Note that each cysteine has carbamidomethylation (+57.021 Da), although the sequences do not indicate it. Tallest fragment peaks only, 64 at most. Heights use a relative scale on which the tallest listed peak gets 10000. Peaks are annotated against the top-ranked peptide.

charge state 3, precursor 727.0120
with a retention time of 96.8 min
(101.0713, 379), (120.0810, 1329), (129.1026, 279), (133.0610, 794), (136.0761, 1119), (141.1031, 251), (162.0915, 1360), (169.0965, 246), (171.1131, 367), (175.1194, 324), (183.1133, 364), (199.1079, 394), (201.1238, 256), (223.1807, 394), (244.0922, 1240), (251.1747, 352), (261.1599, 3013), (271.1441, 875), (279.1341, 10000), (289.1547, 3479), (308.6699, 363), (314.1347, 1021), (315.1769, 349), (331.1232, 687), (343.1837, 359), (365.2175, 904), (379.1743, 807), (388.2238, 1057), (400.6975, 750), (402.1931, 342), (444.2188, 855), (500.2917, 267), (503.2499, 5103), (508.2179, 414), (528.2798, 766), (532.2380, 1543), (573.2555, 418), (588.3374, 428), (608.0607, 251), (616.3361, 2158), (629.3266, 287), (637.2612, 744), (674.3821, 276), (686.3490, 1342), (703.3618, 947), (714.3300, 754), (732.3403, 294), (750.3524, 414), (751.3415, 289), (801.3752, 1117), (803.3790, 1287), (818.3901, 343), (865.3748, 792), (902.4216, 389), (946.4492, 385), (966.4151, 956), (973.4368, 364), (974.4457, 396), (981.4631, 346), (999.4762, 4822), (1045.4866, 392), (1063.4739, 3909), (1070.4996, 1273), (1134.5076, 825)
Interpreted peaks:
y1 +R: 175.12
y3 +GM(ox): 379.17
y4 +E: 508.22
y5 +E: 637.26
y6 +I: 750.35
y7 +D: 865.37
y8 +T: 966.42
y9 +P: 1063.47
y9++: 532.24
y10 +A: 1134.51
b2 +(ac)-FV: 289.15
b3 +V: 388.22
b4 +D: 503.25
b5 +L: 616.34
b6 +S: 703.36
b7 +D: 818.39
b8 +Q: 946.45
y3-CH4SO: 315.18
y4-CH4SO: 444.22
y6-CH4SO: 686.35
y6-H2O: 732.34
y7-CH4SO: 801.38
y8-CH4SO: 902.42
y9-CH4SO: 999.48
b2-H2O: 271.14
a1: 162.09
a2: 261.16
a5: 588.34
internal AP-CO: 141.10
internal AP: 169.10
internal VA: 171.11
internal LS-H2O: 183.11
internal PT: 199.11
internal LS: 201.12
internal DQ: 244.09
internal PTD: 314.13
internal SDQ: 331.12
imm(Q): 101.07
imm(F): 120.08
Sequence: (ac)-FVVDLSDQVAPTDIEEGM(ox)R - 90%
Matched intensity: 66%; Cleavages seen: 16 of 18; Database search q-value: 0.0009; Protein match: 26S proteasome regulatory subunit 7 (PSMC2, P35998); Measured neutral mass: 2178.014 Da; Order not fixed by the main ion series: F1-V2, G17-M18

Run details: Material from Homo sapiens was analysed. Experimental condition: strain: HCT116; material: cells; genotype: PSMD6-EGFP-3xFLAG knock-in (homozygous); treatment: formaldehyde cross-linking 0.2%; extract: anti-FLAG pull-down, FLAG peptide elution. Enzyme used for proteolysis: trypsin. How were the spectra acquired? On Q Exactive, using HCD.